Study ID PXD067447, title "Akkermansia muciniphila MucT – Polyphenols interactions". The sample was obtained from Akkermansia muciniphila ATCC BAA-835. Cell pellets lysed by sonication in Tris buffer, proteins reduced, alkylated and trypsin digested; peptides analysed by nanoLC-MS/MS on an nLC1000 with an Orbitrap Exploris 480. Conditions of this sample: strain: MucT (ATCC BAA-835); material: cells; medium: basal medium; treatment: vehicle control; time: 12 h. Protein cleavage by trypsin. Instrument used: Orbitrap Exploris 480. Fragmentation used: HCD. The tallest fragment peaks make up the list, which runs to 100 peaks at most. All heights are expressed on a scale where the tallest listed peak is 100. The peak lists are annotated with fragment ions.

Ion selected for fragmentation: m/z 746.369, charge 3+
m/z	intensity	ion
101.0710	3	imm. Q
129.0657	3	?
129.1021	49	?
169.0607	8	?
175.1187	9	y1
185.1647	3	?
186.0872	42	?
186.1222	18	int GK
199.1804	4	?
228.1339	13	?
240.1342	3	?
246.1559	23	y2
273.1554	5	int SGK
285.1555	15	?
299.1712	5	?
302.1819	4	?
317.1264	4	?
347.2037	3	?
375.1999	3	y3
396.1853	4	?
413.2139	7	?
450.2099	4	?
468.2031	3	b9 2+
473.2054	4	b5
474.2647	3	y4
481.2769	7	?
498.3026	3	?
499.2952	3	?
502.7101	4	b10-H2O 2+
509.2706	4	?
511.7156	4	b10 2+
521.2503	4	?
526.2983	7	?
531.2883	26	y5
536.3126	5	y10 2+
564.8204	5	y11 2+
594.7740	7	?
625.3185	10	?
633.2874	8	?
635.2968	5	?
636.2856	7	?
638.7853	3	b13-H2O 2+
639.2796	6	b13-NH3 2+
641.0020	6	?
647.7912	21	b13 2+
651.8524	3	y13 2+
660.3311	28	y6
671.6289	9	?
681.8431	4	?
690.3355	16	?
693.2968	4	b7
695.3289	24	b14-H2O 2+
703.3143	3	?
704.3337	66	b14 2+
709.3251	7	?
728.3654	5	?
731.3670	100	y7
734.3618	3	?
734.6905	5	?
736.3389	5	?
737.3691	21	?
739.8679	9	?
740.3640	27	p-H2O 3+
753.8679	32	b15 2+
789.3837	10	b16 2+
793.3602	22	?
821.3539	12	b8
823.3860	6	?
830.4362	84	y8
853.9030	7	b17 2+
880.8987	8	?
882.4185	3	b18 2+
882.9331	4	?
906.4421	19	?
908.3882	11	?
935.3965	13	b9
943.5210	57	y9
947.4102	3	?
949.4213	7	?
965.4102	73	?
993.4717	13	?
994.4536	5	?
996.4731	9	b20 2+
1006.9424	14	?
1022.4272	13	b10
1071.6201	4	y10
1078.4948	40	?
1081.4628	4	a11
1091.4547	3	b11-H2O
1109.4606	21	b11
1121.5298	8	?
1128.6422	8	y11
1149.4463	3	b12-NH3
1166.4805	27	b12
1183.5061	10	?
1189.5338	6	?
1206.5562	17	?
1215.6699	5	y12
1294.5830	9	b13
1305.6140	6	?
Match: GSGDRYGQNSSGKLVAEGVEAR
Confidence in the match: 99%
PTMs: none
Bond coverage: 16 of 21
From protein: Inosine-5'-monophosphate dehydrogenase (guaB, B2UQ38)
Species: Akkermansia muciniphila
Residues whose order the peaks leave open: G1-R5, Y6-G7
Probably co-isolated: GQVQLGDGTNACTAR [z=2] - 186.09 = b2, 285.16 = b3, 347.20 = y3, 413.21 = b4, 450.21 = y4, 521.25 = y5, 526.30 = b5, 635.30 = y6, 736.34 = y7, 793.36 = y8, 908.39 = y9, 965.41 = y10, 1078.49 = y11, 1206.56 = y12, 1305.61 = y13